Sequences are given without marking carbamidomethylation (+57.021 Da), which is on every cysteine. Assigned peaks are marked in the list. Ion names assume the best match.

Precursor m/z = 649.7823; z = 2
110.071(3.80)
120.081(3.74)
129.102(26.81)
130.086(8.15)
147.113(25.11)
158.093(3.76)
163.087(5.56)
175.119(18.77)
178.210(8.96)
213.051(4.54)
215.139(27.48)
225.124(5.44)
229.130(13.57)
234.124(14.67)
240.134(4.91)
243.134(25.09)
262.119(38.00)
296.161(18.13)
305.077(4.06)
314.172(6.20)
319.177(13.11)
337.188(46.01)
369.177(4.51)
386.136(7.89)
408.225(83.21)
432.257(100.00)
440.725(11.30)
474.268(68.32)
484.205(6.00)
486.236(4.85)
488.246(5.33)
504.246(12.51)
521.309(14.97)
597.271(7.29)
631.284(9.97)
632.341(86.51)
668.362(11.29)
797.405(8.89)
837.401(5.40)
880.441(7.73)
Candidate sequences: none found
Measured neutral mass: 1297.550 Da

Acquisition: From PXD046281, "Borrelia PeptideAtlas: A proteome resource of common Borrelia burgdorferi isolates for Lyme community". Sample origin: Borreliella burgdorferi.